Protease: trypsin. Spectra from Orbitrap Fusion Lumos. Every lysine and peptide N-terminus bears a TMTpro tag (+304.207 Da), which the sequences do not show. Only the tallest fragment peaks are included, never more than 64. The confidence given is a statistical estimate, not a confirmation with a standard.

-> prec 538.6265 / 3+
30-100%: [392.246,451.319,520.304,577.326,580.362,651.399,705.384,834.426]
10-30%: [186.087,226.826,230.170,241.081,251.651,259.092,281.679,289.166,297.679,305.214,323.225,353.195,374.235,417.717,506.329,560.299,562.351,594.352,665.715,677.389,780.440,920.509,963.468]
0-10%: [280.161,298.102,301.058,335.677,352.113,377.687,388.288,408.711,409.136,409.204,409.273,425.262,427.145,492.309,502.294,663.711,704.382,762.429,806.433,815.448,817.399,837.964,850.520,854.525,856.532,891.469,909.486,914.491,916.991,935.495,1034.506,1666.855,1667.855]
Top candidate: SQGQEEAEK
Confidence: 0.99
Modifications: only the fixed ones | Elemental formula: C55[13C]14H114N14[15N]4O25 | Monoisotopic mass: 1612.8554 Da | Share of listed intensity explained: 70% | Backbone bonds with an ion: 8 of 8 | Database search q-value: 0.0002 | Precursor neutral mass: 1612.858 Da | Order not shown by the fragments: none
Identified fragments: [(186.087, "internal-QG"), (241.081, "internal-EE-H2O"), (259.092, "internal-EE"), (281.679, "y2-H2O^2+"), (305.214, "cleaved tag"), (392.246, "b1"), (451.319, "y1"), (492.309, "a2"), (502.294, "b2-H2O"), (520.304, "b2"), (560.299, "b3-NH3"), (562.351, "y2-H2O"), (577.326, "b3"), (580.362, "y2"), (651.399, "y3"), (677.389, "a4"), (705.384, "b4"), (762.429, "y4-H2O"), (780.440, "y4"), (806.433, "a5"), (817.399, "b5-NH3"), (834.426, "b5"), (891.469, "y5-H2O"), (909.486, "y5"), (963.468, "b6"), (1034.506, "b7")]